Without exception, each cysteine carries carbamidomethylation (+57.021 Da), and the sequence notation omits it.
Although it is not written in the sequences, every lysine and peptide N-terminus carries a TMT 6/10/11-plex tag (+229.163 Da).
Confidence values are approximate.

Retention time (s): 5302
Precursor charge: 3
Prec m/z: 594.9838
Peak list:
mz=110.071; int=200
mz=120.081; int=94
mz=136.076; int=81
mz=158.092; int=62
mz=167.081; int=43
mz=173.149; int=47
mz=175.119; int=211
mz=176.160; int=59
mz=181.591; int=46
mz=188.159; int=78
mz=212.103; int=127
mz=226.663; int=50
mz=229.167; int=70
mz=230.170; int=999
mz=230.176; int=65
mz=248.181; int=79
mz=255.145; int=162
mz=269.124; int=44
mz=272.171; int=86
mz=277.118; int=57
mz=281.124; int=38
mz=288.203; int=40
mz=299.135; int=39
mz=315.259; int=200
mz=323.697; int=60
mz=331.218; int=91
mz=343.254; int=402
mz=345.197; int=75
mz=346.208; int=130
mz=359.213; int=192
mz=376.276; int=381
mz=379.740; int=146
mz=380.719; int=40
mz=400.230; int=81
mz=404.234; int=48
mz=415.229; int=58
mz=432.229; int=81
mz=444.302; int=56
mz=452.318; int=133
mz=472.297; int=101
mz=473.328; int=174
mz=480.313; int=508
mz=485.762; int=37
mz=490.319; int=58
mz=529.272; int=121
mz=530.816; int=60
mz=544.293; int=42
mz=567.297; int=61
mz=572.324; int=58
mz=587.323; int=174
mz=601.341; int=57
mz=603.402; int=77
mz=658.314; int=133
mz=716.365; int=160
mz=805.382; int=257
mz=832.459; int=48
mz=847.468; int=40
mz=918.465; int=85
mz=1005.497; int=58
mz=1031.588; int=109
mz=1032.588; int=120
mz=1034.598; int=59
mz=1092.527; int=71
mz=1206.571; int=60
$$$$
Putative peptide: IHPNSSLFEEQPR (99%)
PTMs: only the fixed ones; Molecular formula: C76[13C]4H124N21[15N]O24; Calculated mass: 1781.9263 Da; Error: +1.8 ppm; Bond coverage: 12 of 12; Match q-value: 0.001; Neutral mass: 1781.930 Da; Order not shown by the fragments: none
Peak identities: 110.071 immonium H | 120.081 immonium F | 158.092 y1-NH3 | 175.119 y1 | 212.103 int(PN) | 230.170 whole tag | 255.145 y2-NH3 | 272.171 y2 | 277.118 int(FE) | 281.124 int(PNS-H2O) | 299.135 int(PNS) | 315.259 a1 | 343.254 b1 | 346.208 b4^2+ | 380.719 b5-H2O^2+ | 400.230 y3 | 452.318 a2 | 480.313 b2 | 529.272 y4 | 658.314 y5 | 805.382 y6 | 847.468 b6-H2O | 918.465 y7 | 1005.497 y8 | 1092.527 y9 | 1206.571 y10

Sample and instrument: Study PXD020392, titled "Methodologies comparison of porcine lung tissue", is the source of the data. Organism: Sus scrofa domesticus. Recorded for this sample: material: lung tissue; tmt mix: control and hydrogen sulfide inhalation lung samples; fraction: fraction 4. The proteins were cleaved with trypsin. The measurements used Orbitrap Fusion Lumos as the mass spectrometer and HCD for fragmentation.